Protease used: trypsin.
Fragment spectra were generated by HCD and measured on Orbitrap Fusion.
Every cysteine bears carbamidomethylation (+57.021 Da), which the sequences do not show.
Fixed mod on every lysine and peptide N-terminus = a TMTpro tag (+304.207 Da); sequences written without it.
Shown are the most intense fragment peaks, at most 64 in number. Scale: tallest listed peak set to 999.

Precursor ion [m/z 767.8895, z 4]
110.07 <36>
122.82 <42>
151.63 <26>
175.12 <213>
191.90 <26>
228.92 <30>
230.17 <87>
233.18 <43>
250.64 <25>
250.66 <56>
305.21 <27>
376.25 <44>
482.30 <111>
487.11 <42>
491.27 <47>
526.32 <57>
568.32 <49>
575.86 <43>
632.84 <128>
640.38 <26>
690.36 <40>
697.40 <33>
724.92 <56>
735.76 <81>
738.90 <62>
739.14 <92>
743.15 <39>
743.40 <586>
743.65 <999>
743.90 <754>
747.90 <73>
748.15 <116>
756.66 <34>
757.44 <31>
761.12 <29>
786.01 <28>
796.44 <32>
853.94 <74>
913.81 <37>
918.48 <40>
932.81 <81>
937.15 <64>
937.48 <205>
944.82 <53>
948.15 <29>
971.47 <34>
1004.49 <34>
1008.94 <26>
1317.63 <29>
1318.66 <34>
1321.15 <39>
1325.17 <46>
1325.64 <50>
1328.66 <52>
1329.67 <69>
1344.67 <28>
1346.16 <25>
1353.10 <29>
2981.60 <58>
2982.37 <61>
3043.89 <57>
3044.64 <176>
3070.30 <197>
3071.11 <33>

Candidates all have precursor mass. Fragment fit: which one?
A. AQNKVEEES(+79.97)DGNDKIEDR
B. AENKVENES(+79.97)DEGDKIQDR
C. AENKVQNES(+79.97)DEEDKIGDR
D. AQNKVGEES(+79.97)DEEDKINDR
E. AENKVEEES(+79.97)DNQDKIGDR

Selected: B, AENKVENES(+79.97)DEGDKIQDR. b and y ions with a match: 2 for A, 10 for B, 4 for C, 2 for D and 6 for E.

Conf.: 99%
Assignments:
y1	175.12
y5++	482.30
y7++	568.32
y8++	632.84
y9++	690.36
b1	376.25
b4++	526.32
b5++	575.86
b6++	640.38
b7++	697.40
b9-H3PO4++	796.44
b10-H3PO4++	853.94
b13-H3PO4++	1004.49
precursor-H3PO4++++	743.40
whole tag	305.21
precursor-H3PO4++++ isotope	743.65
precursor-H3PO4++++ 2nd isotope	743.90